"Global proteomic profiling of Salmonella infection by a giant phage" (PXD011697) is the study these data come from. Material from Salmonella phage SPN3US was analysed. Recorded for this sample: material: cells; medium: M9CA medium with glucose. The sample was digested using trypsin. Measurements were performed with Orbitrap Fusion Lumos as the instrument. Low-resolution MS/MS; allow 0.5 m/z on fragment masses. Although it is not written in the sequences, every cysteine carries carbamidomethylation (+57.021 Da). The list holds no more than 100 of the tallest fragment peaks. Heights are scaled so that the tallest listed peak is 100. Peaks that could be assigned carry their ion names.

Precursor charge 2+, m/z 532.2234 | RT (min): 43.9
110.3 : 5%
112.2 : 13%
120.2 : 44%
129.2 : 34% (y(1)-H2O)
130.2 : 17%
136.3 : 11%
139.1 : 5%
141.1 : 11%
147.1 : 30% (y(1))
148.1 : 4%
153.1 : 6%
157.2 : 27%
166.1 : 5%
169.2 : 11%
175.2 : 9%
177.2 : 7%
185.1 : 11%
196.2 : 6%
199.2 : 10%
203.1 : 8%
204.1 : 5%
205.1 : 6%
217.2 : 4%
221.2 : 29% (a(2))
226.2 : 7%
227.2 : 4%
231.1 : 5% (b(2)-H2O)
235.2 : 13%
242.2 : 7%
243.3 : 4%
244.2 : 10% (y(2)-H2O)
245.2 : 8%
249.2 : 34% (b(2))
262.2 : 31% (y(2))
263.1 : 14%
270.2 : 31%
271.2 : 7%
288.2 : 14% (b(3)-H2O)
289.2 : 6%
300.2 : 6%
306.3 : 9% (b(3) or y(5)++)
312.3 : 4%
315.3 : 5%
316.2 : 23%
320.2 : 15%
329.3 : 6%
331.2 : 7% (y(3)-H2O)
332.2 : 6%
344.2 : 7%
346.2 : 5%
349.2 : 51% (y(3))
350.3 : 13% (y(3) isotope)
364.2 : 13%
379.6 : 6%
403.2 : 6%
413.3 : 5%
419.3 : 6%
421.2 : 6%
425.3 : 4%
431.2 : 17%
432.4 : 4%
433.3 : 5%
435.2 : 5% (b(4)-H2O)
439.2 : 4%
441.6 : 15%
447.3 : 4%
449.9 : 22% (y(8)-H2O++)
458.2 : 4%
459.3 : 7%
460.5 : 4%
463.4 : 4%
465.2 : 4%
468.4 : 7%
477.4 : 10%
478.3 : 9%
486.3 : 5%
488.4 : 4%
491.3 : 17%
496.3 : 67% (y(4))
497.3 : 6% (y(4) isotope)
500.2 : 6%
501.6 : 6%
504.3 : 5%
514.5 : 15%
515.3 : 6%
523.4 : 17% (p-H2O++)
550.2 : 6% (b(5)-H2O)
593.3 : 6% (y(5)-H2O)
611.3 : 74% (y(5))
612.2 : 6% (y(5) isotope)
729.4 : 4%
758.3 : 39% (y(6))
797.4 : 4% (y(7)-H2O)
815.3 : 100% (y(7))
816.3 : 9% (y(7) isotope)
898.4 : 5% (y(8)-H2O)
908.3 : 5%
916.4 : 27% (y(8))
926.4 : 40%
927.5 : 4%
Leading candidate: M(ox)TGFDFSDK - near certain, 99%
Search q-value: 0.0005; Observed mass: 1062.432 Da